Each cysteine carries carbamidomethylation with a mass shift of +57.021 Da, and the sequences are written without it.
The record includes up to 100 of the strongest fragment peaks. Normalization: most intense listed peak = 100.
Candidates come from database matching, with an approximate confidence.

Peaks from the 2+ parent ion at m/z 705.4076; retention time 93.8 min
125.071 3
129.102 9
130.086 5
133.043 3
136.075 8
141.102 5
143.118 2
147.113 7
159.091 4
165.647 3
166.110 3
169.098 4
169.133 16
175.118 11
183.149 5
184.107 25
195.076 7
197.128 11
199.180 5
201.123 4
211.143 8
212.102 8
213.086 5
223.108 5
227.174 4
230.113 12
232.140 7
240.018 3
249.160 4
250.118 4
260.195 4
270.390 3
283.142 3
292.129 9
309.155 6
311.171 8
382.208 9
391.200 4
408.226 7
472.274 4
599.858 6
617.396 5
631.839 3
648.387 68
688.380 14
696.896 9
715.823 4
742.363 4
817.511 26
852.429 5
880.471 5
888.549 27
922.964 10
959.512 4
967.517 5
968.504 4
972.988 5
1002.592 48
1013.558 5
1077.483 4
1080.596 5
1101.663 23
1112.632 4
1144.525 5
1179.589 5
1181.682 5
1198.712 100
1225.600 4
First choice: none found
Measured neutral mass: 1408.801 Da

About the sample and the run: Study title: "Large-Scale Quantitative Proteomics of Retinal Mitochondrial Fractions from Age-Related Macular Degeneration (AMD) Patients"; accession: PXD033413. In terms of species, the sample is from Homo sapiens. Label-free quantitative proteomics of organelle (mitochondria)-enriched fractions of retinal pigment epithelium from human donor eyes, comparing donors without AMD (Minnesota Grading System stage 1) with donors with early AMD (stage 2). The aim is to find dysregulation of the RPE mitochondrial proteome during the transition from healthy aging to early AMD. Cleaved with trypsin. Instrument = Orbitrap Fusion Lumos.